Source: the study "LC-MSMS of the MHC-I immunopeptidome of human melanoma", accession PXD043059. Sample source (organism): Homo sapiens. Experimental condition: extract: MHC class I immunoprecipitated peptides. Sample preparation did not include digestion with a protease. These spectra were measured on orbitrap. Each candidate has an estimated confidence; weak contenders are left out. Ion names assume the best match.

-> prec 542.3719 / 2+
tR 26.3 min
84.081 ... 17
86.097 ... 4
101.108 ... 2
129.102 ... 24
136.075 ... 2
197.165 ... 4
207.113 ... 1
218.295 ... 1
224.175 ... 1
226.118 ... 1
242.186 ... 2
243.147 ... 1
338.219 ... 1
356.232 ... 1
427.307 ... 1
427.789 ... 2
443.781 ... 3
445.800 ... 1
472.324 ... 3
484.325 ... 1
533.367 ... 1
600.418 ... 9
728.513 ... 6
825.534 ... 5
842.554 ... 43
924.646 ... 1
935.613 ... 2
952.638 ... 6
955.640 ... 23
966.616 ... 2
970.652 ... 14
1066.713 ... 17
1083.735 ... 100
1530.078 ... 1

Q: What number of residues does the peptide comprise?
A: Length: 9 residues.

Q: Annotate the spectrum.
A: y4 at 472.324, y5 +K at 600.418, y6 +K at 728.513, y7 +N at 842.554, y8 +I at 955.640, b2 +KI at 242.186, b3 +N at 356.232, b4 +K at 484.325, b8 at 952.638, y7-17 at 825.534, b2-18 at 224.175, b3-18 at 338.219, b8-17 at 935.613, a1 at 101.108, a8 at 924.646, prec-18^2 at 533.367, prec at 1083.735, imm. K-17 at 84.081, imm. L/I at 86.097

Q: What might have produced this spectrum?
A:
1) KINKKRIAL, probability 99%